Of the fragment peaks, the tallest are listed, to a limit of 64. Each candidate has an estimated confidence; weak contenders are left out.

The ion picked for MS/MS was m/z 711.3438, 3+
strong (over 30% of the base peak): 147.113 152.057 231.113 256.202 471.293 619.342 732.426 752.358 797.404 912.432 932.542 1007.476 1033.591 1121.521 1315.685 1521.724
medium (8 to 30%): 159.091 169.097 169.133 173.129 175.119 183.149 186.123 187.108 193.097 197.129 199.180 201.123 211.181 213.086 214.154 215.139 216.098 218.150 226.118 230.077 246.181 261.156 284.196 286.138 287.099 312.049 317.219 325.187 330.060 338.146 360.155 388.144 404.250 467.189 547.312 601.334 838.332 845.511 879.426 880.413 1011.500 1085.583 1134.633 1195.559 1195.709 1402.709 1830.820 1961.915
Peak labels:
mz,ion
147.113,y(1)
246.181,y(2)
256.202,a(2)
284.196,b(2)
317.219,y(3)
338.146,internal EAH
467.189,internal EAHE
547.312,y(5)
797.404,y(7)
879.426,b(7)
912.432,y(8)
1007.476,b(8)
1011.500,y(9)
1121.521,b(9)
1830.820,y(16)-H2O
1961.915,y(17)
Assignment: [Carbamidomethyl]-LLEAHEEQNVDSYTEAVK
Posterior probability: 75%
Could also be: none of these, probability 25%
Measured neutral mass: 2131.010 Da

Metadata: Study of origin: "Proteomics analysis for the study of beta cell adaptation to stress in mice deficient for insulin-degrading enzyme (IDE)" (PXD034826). The sample comes from Mus musculus. The sample: strain: NOD; material: pancreatic islets. The protease used was trypsin. Instrument = timsTOF. Note that fragments of known charge are reported as if singly charged.